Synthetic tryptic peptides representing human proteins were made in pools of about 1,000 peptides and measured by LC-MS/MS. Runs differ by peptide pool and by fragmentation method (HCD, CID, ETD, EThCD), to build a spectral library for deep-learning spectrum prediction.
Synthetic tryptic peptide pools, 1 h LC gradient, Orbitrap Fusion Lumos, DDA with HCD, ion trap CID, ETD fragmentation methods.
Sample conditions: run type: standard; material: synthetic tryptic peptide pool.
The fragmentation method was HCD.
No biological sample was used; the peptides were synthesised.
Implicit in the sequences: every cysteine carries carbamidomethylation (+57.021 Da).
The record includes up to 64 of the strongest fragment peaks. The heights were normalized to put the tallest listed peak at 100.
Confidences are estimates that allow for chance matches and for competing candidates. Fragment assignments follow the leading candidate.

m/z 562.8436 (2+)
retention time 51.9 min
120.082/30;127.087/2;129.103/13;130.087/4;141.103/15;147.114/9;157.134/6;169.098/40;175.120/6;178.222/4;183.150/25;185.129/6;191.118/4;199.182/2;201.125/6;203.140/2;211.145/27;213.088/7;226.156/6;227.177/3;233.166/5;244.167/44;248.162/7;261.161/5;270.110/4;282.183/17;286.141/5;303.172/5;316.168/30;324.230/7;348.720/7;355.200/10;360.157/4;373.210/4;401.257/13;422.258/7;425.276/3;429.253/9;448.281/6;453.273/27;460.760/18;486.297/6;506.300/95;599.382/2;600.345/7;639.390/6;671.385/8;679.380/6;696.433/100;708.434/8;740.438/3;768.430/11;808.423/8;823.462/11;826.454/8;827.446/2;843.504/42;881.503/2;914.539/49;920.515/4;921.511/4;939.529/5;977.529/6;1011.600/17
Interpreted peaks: y1 +K = 147.114; y2 +P = 244.167; y3 +E = 373.210; y4 +L = 486.297; y5 +L = 599.382; y6 +P = 696.433; y6²⁺ = 348.720; y7 +F = 843.504; y7²⁺ = 422.258; y8 +A = 914.539; y9 +P = 1011.600; y9²⁺ = 506.300; b2 +LP = 211.145; b3 +A = 282.183; b4 +F = 429.253; b6 +PL = 639.390; y1-H2O = 129.103; y1-NH3 = 130.087; y2-H2O = 226.156; y3-H2O = 355.200; a2 = 183.150; a4 = 401.257; PA-CO internal = 141.103; PA internal = 169.098; LL-CO internal = 199.182; LL internal = 227.177; PAF internal = 316.168; PLL internal = 324.230; PLLE internal = 453.273; F immonium = 120.082
Call: LPAFPLLEPK
Confidence: 99%
Calculated monoisotopic mass: 1123.6641 Da; Precursor error: +7.6 ppm; Explained intensity: 77%; Backbone bonds with an ion: 9 of 9; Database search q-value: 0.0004; Neutral mass: 1123.673 Da